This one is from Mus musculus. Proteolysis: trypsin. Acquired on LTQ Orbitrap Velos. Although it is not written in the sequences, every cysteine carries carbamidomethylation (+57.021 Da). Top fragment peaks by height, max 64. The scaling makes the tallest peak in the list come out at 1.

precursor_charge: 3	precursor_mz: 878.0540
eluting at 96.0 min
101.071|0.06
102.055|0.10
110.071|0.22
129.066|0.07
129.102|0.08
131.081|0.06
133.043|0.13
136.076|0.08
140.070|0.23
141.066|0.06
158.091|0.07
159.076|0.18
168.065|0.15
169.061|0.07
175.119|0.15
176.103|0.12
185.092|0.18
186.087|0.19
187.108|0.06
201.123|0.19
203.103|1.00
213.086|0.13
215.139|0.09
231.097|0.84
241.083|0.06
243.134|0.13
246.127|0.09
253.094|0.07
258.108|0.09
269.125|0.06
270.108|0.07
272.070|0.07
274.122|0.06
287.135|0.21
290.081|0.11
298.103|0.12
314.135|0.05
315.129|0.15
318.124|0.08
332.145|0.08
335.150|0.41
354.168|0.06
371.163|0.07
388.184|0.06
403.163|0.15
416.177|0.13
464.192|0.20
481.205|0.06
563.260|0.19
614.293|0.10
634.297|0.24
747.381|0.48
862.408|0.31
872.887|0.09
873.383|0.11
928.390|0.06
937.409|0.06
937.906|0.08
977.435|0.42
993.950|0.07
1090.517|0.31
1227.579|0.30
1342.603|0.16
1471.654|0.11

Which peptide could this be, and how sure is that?
TETGQELECLQ(deam)DHLDDLAVECR (confidence 99%)

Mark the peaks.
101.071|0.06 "imm. Q"
102.055|0.10 "imm. E"
110.071|0.22 "imm. H"
129.066|0.07 "?"
129.102|0.08 "?"
131.081|0.06 "TG-28 internal"
133.043|0.13 "imm. C(cam)"
136.076|0.08 "?"
140.070|0.23 "?"
141.066|0.06 "TG-18 internal"
158.091|0.07 "y1-17"
159.076|0.18 "TG internal"
168.065|0.15 "?"
169.061|0.07 "?"
175.119|0.15 "y1"
176.103|0.12 "?"
185.092|0.18 "?"
186.087|0.19 "GQ internal"
187.108|0.06 "?"
201.123|0.19 "?"
203.103|1.00 "a2"
213.086|0.13 "b2-18"
215.139|0.09 "EL-28 internal"
231.097|0.84 "b2"
241.083|0.06 "?"
243.134|0.13 "EL internal"
246.127|0.09 "CL-28 internal"
253.094|0.07 "DH internal"
258.108|0.09 "QE internal"
269.125|0.06 "TGQ-18 internal"
270.108|0.07 "?"
272.070|0.07 "EC-18 internal"
274.122|0.06 "CL internal"
287.135|0.21 "TGQ internal"
290.081|0.11 "EC internal"
298.103|0.12 "?"
314.135|0.05 "b3-18"
315.129|0.15 "GQE internal"
318.124|0.08 "y2-17"
332.145|0.08 "b3"
335.150|0.41 "y2"
354.168|0.06 "?"
371.163|0.07 "?"
388.184|0.06 "?"
403.163|0.15 "LEC internal"
416.177|0.13 "ETGQ internal"
464.192|0.20 "y3"
481.205|0.06 "DHLD internal"
563.260|0.19 "y4"
614.293|0.10 "y10(2+)"
634.297|0.24 "y5"
747.381|0.48 "y6"
862.408|0.31 "y7"
872.887|0.09 "y14(2+)"
873.383|0.11 "y14(2+)+i"
928.390|0.06 "?"
937.409|0.06 "y15(2+)"
937.906|0.08 "y15(2+)+i"
977.435|0.42 "y8"
993.950|0.07 "y16(2+)"
1090.517|0.31 "y9"
1227.579|0.30 "y10"
1342.603|0.16 "y11"
1471.654|0.11 "y12"

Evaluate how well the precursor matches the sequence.
By calculation the m/z is 878.0549, which means an error of -1.0 ppm.

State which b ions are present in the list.
b2 and b3.

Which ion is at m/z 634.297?
m/z: 634.297 | Ion: y5 | Description: the last 5 residues (AVECR), charge 1+